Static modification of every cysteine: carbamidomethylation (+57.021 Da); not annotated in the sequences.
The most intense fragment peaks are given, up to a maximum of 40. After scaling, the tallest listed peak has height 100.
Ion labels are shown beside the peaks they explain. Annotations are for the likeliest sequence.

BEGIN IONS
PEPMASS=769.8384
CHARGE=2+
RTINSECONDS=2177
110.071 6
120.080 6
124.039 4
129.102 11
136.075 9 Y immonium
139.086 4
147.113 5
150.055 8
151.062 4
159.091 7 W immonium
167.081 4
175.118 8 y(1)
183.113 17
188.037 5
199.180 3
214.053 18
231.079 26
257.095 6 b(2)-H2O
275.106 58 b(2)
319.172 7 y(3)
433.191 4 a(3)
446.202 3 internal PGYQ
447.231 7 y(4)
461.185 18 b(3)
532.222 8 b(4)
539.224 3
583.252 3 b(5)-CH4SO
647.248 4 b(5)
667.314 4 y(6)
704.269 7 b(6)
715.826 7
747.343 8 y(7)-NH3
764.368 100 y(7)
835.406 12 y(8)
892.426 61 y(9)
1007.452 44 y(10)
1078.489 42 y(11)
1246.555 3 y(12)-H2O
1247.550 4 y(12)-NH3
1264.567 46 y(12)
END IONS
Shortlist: {"(+26)-TM(ox)WADGAPGYQSGR": "85%", "another sequence or form": "15%"}
Explained intensity: 78% | Cleavages seen: 10 of 13 | Neutral mass: 1537.662 Da | Stretches of unproven order: T1-M2, G9-Y10, S12-G13

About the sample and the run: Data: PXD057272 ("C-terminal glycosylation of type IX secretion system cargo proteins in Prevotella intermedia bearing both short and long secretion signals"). This one is from Prevotella intermedia ATCC 25611 = DSM 20706. Experimental condition: strain: ATCC 25611; medium: brain-heart infusion and tryptic soy broth with hemin, vitamin K and cysteine; time: 24 h growth. Digestion: trypsin. Spectrometer: Orbitrap Fusion Lumos.